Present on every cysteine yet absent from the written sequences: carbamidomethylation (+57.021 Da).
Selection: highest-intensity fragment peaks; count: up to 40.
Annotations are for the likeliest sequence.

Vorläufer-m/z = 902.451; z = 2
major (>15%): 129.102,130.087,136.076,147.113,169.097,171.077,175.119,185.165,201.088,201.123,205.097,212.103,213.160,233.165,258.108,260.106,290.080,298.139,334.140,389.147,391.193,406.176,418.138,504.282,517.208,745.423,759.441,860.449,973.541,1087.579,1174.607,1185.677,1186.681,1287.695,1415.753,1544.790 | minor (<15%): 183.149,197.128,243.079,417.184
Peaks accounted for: y1 at 175.119; y3 at 391.193; y4 at 504.282; y6 at 745.423; y7 at 860.449; y8 at 973.541; y9 at 1087.579; y10 at 1174.607; y11 at 1287.695; y12 at 1415.753; y13 at 1544.790; b2 at 260.106; b3 at 389.147; b4 at 517.208; internal LS at 201.123; internal EQ at 258.108; internal CE at 290.080; internal CEQ at 418.138
Peptide matches:
1) VCEQLSNIDQLLSER, probability 99%
Chemical formula: C74H126N22O28S
Monoisotopic mass: 1802.8833 Da
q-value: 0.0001
Protein: Chloride intracellular channel exc-4 (exc-4, Q8WQA4)
Observed mass: 1802.887 Da
Residues the ladder does not order: V1-C2, Q10-L11, S13-E14

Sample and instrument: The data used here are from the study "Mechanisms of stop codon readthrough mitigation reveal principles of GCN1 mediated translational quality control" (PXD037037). Species in the dataset: Caenorhabditis elegans and Homo sapiens. For digestion, trypsin was used. Which instrument and fragmentation? Q Exactive HF and HCD.